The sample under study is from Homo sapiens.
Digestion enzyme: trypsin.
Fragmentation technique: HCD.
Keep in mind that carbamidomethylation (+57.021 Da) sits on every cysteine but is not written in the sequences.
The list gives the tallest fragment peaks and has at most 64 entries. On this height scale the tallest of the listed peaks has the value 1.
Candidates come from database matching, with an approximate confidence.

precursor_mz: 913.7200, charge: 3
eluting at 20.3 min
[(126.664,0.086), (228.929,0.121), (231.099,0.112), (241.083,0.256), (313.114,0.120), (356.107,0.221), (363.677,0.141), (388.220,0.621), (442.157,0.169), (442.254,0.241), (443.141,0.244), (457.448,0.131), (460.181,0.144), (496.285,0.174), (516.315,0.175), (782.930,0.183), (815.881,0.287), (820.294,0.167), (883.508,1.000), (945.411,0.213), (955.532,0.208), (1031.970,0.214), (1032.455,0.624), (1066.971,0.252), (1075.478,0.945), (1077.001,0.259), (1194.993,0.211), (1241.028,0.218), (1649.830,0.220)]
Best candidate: EEDSQSSSEESDSEEEAPAQAKPSGK at M+1
Confidence: about even, 60%
Close rivals: n/a
Interpreted peaks:
[(126.664,0.086) = unassigned, (228.929,0.121) = unassigned, (231.099,0.112) = a2, (241.083,0.256) = b2-H2O, (313.114,0.120) = unassigned, (356.107,0.221) = b3-H2O, (363.677,0.141) = unassigned, (388.220,0.621) = y4, (442.157,0.169) = unassigned, (442.254,0.241) = y9++, (443.141,0.244) = b4-H2O, (457.448,0.131) = unassigned, (460.181,0.144) = unassigned, (496.285,0.174) = int PAQAK, (516.315,0.175) = y5, (782.930,0.183) = unassigned, (815.881,0.287) = y16++, (820.294,0.167) = unassigned, (883.508,1.000) = y9, (945.411,0.213) = unassigned, (955.532,0.208) = unassigned, (1031.970,0.214) = y20++, (1032.455,0.624) = unassigned, (1066.971,0.252) = y21-NH3++, (1075.478,0.945) = y21++, (1077.001,0.259) = unassigned, (1194.993,0.211) = unassigned, (1241.028,0.218) = unassigned, (1649.830,0.220) = unassigned]